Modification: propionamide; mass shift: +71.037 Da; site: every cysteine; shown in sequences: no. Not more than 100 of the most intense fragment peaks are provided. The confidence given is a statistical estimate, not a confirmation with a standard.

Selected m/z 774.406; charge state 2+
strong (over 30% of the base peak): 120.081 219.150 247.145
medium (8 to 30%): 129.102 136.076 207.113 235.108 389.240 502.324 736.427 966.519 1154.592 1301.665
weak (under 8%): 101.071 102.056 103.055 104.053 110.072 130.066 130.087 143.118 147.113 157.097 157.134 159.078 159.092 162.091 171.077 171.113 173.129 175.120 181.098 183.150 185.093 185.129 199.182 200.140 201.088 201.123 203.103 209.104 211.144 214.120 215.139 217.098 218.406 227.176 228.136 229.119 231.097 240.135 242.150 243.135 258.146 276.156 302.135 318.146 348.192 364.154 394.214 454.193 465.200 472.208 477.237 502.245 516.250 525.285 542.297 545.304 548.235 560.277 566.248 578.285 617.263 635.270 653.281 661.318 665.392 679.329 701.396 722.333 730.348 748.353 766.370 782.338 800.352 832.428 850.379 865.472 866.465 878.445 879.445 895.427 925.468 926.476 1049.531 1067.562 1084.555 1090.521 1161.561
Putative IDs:
- FVFSTTEAYLIEK	0.99
Mods: none
Molecular formula: C74H110N14O22
Matched intensity: 72%
Backbone bonds with an ion: 11 of 12
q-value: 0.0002
Observed mass: 1546.797 Da
Residues whose order the peaks leave open: F1-V2
Labelled peaks: E immonium = 102.056, F immonium = 120.081, y1-H2O = 129.102, y1-NH3 = 130.087, Y immonium = 136.076, y1 = 147.113, TT-H2O internal = 185.093, LI-CO internal = 199.182, EA internal = 201.088, TT internal = 203.103, FS-CO internal = 207.113, IE-CO internal = 215.139, FS-H2O internal = 217.098, a2 = 219.150, LI internal = 227.176, TE internal = 231.097, FS internal = 235.108, IE internal = 243.135, b2 = 247.145, y2-H2O = 258.146, y2 = 276.156, TEA internal = 302.135, AYL internal = 348.192, EAY internal = 364.154, y3 = 389.240, b3 = 394.214, TEAY internal = 465.200, EAYL internal = 477.237, y4 = 502.324, y9-H2O^2 = 525.285, y5 = 665.392, y6 = 736.427, y7 = 865.472, y8 = 966.519, y9 = 1067.562, y10 = 1154.592, y11 = 1301.665

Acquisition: Digestion was done with trypsin. These spectra were measured on Q Exactive.